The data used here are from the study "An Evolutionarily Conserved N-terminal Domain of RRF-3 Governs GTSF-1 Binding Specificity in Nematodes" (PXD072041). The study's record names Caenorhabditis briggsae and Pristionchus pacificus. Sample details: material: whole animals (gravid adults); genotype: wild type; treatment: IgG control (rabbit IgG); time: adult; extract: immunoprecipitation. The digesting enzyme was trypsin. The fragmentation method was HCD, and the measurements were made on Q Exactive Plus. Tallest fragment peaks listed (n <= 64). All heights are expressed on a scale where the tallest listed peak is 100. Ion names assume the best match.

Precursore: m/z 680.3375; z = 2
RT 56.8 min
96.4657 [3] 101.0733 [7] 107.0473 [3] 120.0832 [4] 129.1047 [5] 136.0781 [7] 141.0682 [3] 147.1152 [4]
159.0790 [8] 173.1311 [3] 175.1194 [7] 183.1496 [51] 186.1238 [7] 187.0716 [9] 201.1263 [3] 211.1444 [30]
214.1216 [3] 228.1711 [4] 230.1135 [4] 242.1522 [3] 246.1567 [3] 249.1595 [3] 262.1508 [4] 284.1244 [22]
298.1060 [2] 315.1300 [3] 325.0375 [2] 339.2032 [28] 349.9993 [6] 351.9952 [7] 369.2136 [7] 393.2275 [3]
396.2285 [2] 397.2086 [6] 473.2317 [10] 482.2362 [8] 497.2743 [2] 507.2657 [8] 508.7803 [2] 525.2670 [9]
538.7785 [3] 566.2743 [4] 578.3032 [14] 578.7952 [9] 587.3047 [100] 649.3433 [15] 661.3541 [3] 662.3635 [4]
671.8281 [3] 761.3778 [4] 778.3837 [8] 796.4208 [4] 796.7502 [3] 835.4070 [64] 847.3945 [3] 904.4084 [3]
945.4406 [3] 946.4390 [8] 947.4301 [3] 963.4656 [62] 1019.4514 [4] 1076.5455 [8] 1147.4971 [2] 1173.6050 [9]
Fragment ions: 175.1194 y1 +R | 246.1567 y2 +A | 393.2275 y3 +F | 507.2657 y4 +N | 578.3032 y5 +A | 649.3433 y6 +A | 778.3837 y7 +E | 835.4070 y8 +G | 963.4656 y9 +Q | 482.2362 y9++ | 1076.5455 y10 +I | 538.7785 y10++ | 1173.6050 y11 +P | 587.3047 y11++ | 187.0716 b2 +GE | 284.1244 b3 +P | 397.2086 b4 +I | 525.2670 b5 +Q | 946.4390 y9-NH3 | 473.2317 y9-H2O++ | 578.7952 y11-NH3++ | 159.0790 a2 | 369.2136 a4 | 497.2743 a5 | 671.8281 parent-NH3++ | 183.1496 PI-CO internal | 211.1444 PI internal | 242.1522 IQ internal | 315.1300 QGE internal | 339.2032 PIQ internal | 120.0832 imm F
Peptide: GEPIQGEAANFAR [high]
Modified residues: none
Molecular formula: C58H90N18O20
Theoretical neutral mass: 1358.6579 Da
Precursor error: +1.9 ppm
Share of listed intensity explained: 81%
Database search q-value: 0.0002
Protein match: Uncharacterized protein (WBGene00112493, A0A2A6CCT5)
Position in protein: 140-152
Neutral mass: 1358.660 Da